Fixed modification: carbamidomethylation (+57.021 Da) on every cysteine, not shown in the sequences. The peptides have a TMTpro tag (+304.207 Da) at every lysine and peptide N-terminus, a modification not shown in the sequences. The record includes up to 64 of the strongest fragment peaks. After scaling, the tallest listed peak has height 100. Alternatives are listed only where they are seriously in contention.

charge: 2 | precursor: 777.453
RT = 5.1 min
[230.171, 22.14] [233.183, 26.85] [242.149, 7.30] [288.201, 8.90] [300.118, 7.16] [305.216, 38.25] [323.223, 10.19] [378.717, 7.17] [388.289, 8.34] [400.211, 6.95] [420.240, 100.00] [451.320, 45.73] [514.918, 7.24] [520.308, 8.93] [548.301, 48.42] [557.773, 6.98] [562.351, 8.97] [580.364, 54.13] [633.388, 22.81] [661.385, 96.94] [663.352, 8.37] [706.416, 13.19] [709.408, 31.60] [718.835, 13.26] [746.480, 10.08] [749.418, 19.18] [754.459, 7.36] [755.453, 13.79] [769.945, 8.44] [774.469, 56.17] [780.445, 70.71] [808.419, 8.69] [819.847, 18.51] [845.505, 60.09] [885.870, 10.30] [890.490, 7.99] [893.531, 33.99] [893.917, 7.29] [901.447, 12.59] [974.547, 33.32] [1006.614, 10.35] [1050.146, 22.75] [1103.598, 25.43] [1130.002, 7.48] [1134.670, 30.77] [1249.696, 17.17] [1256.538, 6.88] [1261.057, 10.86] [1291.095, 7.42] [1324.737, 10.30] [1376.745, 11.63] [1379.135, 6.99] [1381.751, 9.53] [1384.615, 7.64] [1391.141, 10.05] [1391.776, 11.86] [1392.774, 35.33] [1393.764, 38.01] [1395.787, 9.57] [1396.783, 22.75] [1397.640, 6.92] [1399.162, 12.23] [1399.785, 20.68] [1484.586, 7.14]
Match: DQLLAEEK
Match confidence: near certain
Could also be: none
Elemental formula: C56[13C]14H118N12[15N]4O22 | Share of listed intensity explained: 58% | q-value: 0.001 | Observed mass: 1552.891 Da | Peptide ends: one end was not made by the enzyme
Matched peaks: 451.320 y1, 580.364 y2, 709.408 y3, 780.445 y4, 893.531 y5, 1006.614 y6, 1134.670 y7, 420.240 b1, 548.301 b2, 661.385 b3, 774.469 b4, 845.505 b5, 974.547 b6, 1103.598 b7, 562.351 y2-18, 520.308 a2, 633.388 a3, 242.149 internal QL, 305.216 tag ion

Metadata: The specimen is from Homo sapiens. Recorded for this sample: run type: fraction series; material: spinal cord tissue; extract: high-pH reversed-phase peptide fraction; fraction: 58. Proteins were cut into peptides with trypsin. These are HCD spectra acquired on Orbitrap Astral.